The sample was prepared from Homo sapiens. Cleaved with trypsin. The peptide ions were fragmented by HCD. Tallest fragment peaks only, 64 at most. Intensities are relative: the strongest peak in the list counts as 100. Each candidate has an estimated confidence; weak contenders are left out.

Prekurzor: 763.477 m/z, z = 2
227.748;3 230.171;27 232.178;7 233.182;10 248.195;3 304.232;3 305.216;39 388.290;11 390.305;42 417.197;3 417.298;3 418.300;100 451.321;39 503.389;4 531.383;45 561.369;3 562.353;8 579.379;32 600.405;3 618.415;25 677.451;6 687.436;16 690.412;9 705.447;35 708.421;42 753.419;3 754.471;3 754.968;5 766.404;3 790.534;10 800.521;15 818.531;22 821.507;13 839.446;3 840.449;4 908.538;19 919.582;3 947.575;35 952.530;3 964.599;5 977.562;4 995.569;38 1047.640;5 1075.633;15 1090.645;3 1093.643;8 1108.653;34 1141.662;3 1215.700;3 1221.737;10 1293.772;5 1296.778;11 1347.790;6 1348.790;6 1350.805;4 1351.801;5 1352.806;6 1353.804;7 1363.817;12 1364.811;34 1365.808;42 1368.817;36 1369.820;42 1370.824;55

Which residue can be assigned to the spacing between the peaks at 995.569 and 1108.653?
The spacing of 113.084 matches leucine or isoleucine (L/I), whose residue mass is 113.084.

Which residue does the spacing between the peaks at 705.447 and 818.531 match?
With a residue mass of 113.084, leucine or isoleucine (L/I) matches the gap of 113.084.

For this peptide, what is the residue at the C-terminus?
K = lysine.

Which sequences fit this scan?
- (tmtpro)-IISSIEQK(tmtpro), probability 99%

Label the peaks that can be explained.
451.321  y1
579.379  y2
708.421  y3
821.507  y4
908.538  y5
995.569  y6
1108.653  y7
418.300  b1
531.383  b2
618.415  b3
705.447  b4
818.531  b5
947.575  b6
1075.633  b7
561.369  y2-H2O
562.353  y2-NH3
690.412  y3-H2O
977.562  y6-H2O
1090.645  y7-H2O
600.405  b3-H2O
687.436  b4-H2O
800.521  b5-H2O
390.305  a1
503.389  a2
677.451  a4
790.534  a5
919.582  a6
1047.640  a7
754.471  parent-H2O++
754.968  parent-NH3++
417.197  int(SSIE)
305.216  whole tag